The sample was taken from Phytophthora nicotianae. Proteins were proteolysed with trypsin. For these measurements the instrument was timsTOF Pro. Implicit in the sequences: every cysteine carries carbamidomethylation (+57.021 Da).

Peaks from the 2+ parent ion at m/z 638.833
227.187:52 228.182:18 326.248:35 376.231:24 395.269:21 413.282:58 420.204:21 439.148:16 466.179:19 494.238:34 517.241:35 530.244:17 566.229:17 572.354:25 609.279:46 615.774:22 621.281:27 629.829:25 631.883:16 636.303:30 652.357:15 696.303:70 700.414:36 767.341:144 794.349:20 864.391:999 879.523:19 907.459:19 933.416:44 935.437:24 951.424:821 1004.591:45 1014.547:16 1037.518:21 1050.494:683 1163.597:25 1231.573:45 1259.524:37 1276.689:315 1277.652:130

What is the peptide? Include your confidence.
1) ILVSPASDTSMR, probability 0.99

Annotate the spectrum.
494.238 → y4
609.279 → y5
696.303 → y6
767.341 → y7
864.391 → y8
951.424 → y9
1050.494 → y10
1163.597 → y11
326.248 → b3
413.282 → b4
933.416 → y9-H2O
517.241 → y10-NH3(2+)
395.269 → b4-H2O
629.829 → prec-H2O(2+)

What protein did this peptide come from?
Twitchin (AM587_10015214, A0A0W8D3X8), residues 29 to 40 (shared; other genes: 8).